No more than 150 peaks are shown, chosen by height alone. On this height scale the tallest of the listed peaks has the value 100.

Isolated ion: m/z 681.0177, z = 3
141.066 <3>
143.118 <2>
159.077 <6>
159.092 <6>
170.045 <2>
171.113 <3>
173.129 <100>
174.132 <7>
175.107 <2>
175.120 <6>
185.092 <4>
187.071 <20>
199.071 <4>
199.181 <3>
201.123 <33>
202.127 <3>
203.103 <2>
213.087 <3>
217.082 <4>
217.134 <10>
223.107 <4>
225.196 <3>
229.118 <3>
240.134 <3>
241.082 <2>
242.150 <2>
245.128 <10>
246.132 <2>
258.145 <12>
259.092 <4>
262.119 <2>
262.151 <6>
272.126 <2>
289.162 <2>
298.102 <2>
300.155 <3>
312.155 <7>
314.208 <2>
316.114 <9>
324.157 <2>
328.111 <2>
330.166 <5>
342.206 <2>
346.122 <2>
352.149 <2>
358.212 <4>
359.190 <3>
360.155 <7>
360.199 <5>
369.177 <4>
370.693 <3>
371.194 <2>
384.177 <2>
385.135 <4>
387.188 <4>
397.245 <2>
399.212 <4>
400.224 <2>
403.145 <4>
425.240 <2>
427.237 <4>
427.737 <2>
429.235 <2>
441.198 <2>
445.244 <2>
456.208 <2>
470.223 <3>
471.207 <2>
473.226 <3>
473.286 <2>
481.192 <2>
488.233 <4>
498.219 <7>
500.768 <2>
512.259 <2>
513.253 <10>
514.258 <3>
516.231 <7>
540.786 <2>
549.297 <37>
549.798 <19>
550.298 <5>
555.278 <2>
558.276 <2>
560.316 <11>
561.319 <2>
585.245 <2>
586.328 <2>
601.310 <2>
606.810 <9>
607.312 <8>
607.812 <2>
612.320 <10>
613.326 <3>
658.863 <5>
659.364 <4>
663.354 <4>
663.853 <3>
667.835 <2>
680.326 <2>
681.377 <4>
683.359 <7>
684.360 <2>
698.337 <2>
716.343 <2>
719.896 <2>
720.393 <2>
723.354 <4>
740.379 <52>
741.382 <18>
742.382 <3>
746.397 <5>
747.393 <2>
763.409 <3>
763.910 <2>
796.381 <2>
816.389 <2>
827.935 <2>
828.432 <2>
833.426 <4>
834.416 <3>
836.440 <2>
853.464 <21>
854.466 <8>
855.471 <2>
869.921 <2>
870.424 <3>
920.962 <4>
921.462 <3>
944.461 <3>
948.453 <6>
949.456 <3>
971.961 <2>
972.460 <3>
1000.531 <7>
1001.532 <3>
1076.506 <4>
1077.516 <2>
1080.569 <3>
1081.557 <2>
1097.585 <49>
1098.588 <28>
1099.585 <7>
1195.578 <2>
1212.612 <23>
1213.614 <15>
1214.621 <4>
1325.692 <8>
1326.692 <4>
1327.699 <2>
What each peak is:
143.118  int. LG-28
159.077  int. GE-28
171.113  int. LG
173.129  a2
174.132  a2 isotope
175.120  y1
185.092  int. DP-28
187.071  int. GE
199.071  int. ES-18
201.123  b2
202.127  b2 isotope
213.087  int. DP
217.082  int. ES
217.134  int. PF-28
229.118  int. ID
240.134  b3-18
241.082  int. EE-18
242.150  int. LGA
245.128  int. PF
246.132  int. PF isotope
258.145  b3
259.092  int. EE
262.151  y2
298.102  int. GEE-18
300.155  int. LGE
312.155  int. ESL-18
314.208  int. SLI
316.114  int. GEE
328.111  int. EES-18
330.166  int. ESL
346.122  int. EES
358.212  int. PFL
359.190  a4
360.155  int. DPF
369.177  b4-18
370.693  y7(2+)
371.194  y7(2+) isotope
387.188  b4
399.212  y3
403.145  int. GEES
427.237  y8(2+)
427.737  y8(2+) isotope
429.235  int. SLID
488.233  a5
498.219  b5-18
500.768  y9(2+)
513.253  y4
514.258  y4 isotope
516.231  b5
540.786  y10-17(2+)
549.297  y10(2+)
549.798  y10(2+) isotope
550.298  y10(2+) 2nd isotope
585.245  b6-18
606.810  y11(2+)
607.312  y11(2+) isotope
607.812  y11(2+) 2nd isotope
612.320  y5
613.326  y5 isotope
663.354  y12(2+)
663.853  y12(2+) isotope
683.359  y6
684.360  y6 isotope
698.337  b7-18
716.343  b7
719.896  y13(2+)
720.393  y13(2+) isotope
723.354  y7-17
740.379  y7
741.382  y7 isotope
742.382  y7 2nd isotope
763.409  y14(2+)
763.910  y14(2+) isotope
827.935  y15(2+)
828.432  y15(2+) isotope
836.440  y8-17
853.464  y8
854.466  y8 isotope
855.471  y8 2nd isotope
920.962  y17(2+)
921.462  y17(2+) isotope
944.461  b9
1000.531  y9
1001.532  y9 isotope
1080.569  y10-17
1097.585  y10
1098.588  y10 isotope
1099.585  y10 2nd isotope
1195.578  y11-17
1212.612  y11
1213.614  y11 isotope
1214.621  y11 2nd isotope
1325.692  y12
1326.692  y12 isotope
1327.699  y12 2nd isotope
Peptide: SLGEESLIDPFLGAVNHSR (high)
Modifications: none; Formula: C89H141N25O30; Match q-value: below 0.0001
Probable co-eluting peptide: TTSTTVGGFLQDSWSIANR [z=3] - b2 203.103, y2 289.162, y3 360.199, y4 473.286, y5 560.316, y6 746.397, y7 833.426, y8 948.453, y9 1076.506

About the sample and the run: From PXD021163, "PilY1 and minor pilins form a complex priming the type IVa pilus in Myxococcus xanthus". The sample derives from Myxococcus xanthus DK 1622. Recorded for this sample: strain: DK1622 derivative. Protease: trypsin. The peptides were measured on Q Exactive.